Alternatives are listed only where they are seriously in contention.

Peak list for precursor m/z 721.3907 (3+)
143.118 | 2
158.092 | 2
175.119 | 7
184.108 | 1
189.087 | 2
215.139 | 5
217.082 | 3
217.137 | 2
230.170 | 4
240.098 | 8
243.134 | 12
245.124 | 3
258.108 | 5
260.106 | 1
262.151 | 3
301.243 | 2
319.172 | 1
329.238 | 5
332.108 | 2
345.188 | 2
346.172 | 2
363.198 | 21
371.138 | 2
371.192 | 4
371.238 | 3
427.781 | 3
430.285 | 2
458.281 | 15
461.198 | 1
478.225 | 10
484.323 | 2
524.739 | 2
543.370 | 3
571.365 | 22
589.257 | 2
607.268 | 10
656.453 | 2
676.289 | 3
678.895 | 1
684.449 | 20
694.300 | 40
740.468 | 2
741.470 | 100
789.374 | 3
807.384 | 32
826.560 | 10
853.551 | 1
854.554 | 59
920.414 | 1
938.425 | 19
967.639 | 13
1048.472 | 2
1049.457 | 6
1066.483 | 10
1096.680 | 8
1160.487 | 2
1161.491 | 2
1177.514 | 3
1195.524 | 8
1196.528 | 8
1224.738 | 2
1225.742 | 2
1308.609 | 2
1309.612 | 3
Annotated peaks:
175.119 y1
262.151 y2
363.198 y3
478.225 y4
607.268 y5
694.300 y6
807.384 y7
938.425 y8
1066.483 y9
1195.524 y10
1308.609 y11
329.238 b1
458.281 b2
571.365 b3
684.449 b4
741.470 b5
854.554 b6
967.639 b7
1096.680 b8
1224.738 b9
158.092 y1-NH3
245.124 y2-NH3
345.188 y3-H2O
346.172 y3-NH3
461.198 y4-NH3
589.257 y5-H2O
676.289 y6-H2O
789.374 y7-H2O
920.414 y8-H2O
1048.472 y9-H2O
1049.457 y9-NH3
524.739 y9-H2O(2+)
1177.514 y10-H2O
301.243 a1
430.285 a2
543.370 a3
656.453 a4
826.560 a6
189.087 TS internal
215.139 EL-CO internal
217.082 SE internal
240.098 EQ-H2O internal
243.134 EL internal
258.108 EQ internal
260.106 QM internal
332.108 SED internal
371.192 LEQ internal
230.170 intact tag
1196.528 y10 isotope
1225.742 b9 isotope
1309.612 y11 isotope
First choice: [+229.1629]-VELLGILEQMLSEDTSR
Confidence: 0.99
Other possibilities: none in contention
Modified residues: a TMT 6/10/11-plex tag on the N-terminus; Intensity explained: 95%; Backbone bonds with an ion: 16 of 16; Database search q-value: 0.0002; Species: Drosophila melanogaster

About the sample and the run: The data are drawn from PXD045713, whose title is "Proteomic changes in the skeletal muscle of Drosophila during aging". This sample is of Drosophila melanogaster origin. Conditions of this sample: run type: fraction series; strain: w1118; material: thorax (skeletal muscle), male; mixed conditions: age 1 week and 8 weeks; fraction: 11. Digestion of the proteins employed trypsin. Instrument: Orbitrap Fusion, HCD.